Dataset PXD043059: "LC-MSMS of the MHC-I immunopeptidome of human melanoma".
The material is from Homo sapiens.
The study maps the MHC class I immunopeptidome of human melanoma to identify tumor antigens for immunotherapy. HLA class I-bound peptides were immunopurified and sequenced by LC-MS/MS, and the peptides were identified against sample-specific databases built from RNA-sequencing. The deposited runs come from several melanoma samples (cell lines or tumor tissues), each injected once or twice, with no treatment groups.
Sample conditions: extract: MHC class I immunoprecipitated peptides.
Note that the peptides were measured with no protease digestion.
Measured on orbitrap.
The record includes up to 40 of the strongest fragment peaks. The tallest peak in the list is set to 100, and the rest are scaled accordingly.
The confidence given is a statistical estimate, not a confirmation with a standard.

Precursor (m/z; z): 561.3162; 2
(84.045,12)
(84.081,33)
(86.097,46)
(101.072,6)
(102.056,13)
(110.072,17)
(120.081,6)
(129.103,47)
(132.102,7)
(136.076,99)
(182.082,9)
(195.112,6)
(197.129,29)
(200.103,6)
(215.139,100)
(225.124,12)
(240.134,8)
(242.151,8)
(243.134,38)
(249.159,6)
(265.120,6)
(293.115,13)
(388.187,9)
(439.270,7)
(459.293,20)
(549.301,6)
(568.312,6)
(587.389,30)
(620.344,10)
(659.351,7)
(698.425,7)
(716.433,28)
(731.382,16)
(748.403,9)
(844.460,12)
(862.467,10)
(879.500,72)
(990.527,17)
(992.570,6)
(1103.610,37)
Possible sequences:
- ELYEKKAQL, 0.99
Mods: none | Chemical formula: C51H84N12O16 | Monoisotopic mass: 1120.6128 Da | Mass error: +4.5 ppm | Intensity explained: 74% | Backbone bonds with an ion: 7 of 8 | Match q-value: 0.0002 | Species: Homo sapiens | Measured neutral mass: 1120.618 Da | Residues the ladder does not order: K6-A7
Marked peaks:
ion	m/z
imm E-H2O	84.045
imm K-NH3	84.081
imm L/I	86.097
imm Q	101.072
a1	102.056
y1	132.102
imm Y	136.076
internal AQ	200.103
a2	215.139
b2-H2O	225.124
y2-H2O	242.151
b2	243.134
internal YE-CO	265.120
internal YE	293.115
b3-H2O	388.187
y4	459.293
internal YEKK	549.301
y5	587.389
y6-H2O	698.425
y6	716.433
b7-H2O	844.460
b7	862.467
y7	879.500
b8	990.527
y8	992.570